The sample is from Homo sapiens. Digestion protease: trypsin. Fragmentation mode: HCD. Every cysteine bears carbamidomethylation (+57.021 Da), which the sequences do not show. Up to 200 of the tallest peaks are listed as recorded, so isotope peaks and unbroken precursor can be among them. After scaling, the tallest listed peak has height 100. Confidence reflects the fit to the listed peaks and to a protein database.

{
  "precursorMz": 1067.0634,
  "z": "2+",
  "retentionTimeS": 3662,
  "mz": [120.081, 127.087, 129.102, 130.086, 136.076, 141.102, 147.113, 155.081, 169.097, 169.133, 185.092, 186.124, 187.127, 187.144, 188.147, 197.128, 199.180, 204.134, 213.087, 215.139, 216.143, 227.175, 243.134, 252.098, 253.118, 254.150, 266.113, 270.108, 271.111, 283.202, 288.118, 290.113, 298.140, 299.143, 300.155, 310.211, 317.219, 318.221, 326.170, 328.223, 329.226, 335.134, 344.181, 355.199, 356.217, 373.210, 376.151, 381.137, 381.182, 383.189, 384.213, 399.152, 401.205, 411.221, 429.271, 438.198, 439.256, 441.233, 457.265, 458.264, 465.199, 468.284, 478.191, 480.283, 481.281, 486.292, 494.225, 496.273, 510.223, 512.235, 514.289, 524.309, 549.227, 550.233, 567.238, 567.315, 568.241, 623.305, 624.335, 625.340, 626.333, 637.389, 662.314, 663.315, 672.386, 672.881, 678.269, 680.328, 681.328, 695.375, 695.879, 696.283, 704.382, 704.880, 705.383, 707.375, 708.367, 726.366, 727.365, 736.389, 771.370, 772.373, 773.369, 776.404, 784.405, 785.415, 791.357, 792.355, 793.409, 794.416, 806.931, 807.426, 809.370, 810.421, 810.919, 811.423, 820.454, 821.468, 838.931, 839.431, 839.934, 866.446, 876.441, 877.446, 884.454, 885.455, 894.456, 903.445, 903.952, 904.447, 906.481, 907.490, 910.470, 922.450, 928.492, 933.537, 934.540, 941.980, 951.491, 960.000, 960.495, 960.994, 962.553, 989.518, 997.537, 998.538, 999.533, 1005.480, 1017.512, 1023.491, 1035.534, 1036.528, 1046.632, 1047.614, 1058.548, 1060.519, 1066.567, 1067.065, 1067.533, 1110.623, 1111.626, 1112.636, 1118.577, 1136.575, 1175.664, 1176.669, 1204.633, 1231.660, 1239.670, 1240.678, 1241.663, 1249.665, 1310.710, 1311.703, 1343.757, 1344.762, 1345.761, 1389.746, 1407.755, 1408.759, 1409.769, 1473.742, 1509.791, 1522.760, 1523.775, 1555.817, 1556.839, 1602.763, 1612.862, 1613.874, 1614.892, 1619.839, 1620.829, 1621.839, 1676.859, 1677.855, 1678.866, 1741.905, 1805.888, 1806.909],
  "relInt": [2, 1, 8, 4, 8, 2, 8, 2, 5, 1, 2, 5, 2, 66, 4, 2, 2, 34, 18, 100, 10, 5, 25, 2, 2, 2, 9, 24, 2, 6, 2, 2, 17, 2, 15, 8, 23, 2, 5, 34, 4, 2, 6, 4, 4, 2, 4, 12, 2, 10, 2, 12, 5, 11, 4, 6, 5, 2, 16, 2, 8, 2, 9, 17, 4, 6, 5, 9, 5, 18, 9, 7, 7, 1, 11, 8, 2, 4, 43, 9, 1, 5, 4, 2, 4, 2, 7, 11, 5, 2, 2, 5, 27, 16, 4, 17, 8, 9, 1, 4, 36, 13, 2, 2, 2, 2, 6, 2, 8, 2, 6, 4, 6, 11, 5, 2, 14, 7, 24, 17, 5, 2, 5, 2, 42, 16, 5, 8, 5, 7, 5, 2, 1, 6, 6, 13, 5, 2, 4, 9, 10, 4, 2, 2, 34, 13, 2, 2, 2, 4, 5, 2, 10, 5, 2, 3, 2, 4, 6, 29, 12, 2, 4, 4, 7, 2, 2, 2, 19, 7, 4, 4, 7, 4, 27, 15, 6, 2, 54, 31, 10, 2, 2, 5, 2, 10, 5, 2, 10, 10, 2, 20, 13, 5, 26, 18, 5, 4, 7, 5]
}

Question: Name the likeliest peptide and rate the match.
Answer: TLLEGPDPAELLLM(+15.99)GSYLGK (99%)

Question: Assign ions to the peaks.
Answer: y1 at 147.11 | y2 at 204.13 | y3 at 317.22 | y4 at 480.28 | y5 at 567.32 | y6 at 624.34 | y7 at 771.37 | y8 at 884.45 | y9 at 997.54 | y10 at 1110.62 | y11 at 1239.67 | y12 at 1310.71 | y13 at 1407.76 | y13^2 at 704.38 | y15 at 1619.84 | y15^2 at 810.42 | y16 at 1676.86 | y16^2 at 838.93 | y17 at 1805.89 | y17^2 at 903.45 | y18^2 at 960.00 | b2 at 215.14 | b3 at 328.22 | b4 at 457.27 | b5 at 514.29 | b7 at 726.37 | b9 at 894.46 | b10 at 1023.49 | b11 at 1136.58 | b12 at 1249.67 | b14 at 1509.79 | y1-18 at 129.10 | y1-17 at 130.09 | y2-18 at 186.12 | y7-64 at 707.38 | y8-64 at 820.45 | y8-18 at 866.45 | y9-64 at 933.54 | y11-64 at 1175.66 | y13-64 at 1343.76 | y13-18 at 1389.75 | y13-64^2 at 672.39 | y13-18^2 at 695.38 | y16-64 at 1612.86 | y16-64^2 at 806.93 | y17-64 at 1741.91 | y18-17^2 at 951.49 | b2-18 at 197.13 | b3-18 at 310.21 | b4-18 at 439.26 | b5-18 at 496.27 | b9-18 at 876.44 | b10-18 at 1005.48 | b11-18 at 1118.58 | b12-18 at 1231.66 | a2 at 187.14 | a4 at 429.27 | a5 at 486.29 | precursor-17^2 at 1058.55 | precursor^2 at 1067.07 | internal GP-28 at 127.09 | internal PA-28 at 141.10 | internal GP at 155.08 | internal PA at 169.10 | internal PD-28 at 185.09 | internal LL-28 at 199.18 | internal PD at 213.09 | internal LL at 227.18 | internal LE at 243.13 | internal GPD at 270.11 | internal PAE at 298.14 | internal LEG at 300.16 | internal LLE at 356.22 | internal EGPD at 399.15 | internal PAEL at 411.22 | internal PAELL at 524.31 | internal PDPAEL at 623.31 | internal PAELLL at 637.39 | immonium Y at 136.08 | a2+i at 188.15 | b2+i at 216.14 | internal GPD+i at 271.11 | internal PAE+i at 299.14 | y3+i at 318.22 | b3+i at 329.23 | b4+i at 458.26 | y6+i at 625.34 | y13-18^2+i at 695.88 | y13^2+i at 704.88 | y13^2+2i at 705.38 | b7+i at 727.37 | y7+i at 772.37 | y16-64^2+i at 807.43 | y15^2+i at 810.92 | y15^2+2i at 811.42 | y16^2+i at 839.43 | y16^2+2i at 839.93 | b9-18+i at 877.45 | y8+i at 885.46 | y17^2+i at 903.95 | y17^2+2i at 904.45 | y9-64+i at 934.54 | y18^2+i at 960.50 | y18^2+2i at 960.99 | y9+i at 998.54 | y9+2i at 999.53 | y10+i at 1111.63 | y10+2i at 1112.64 | y11-64+i at 1176.67 | y11+i at 1240.68 | y12+i at 1311.70 | y13-64+i at 1344.76 | y13-64+2i at 1345.76 | y13+i at 1408.76 | y13+2i at 1409.77 | y16-64+i at 1613.87 | y15+i at 1620.83 | y15+2i at 1621.84 | y16+i at 1677.86 | y16+2i at 1678.87

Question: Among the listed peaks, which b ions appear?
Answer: b2, b3, b4, b5, b7, b9, b10, b11, b12 and b14.

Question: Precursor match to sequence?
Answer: A theoretical m/z of 1067.0610 puts the error at +2.2 ppm.

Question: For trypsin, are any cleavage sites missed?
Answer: No missed cleavages.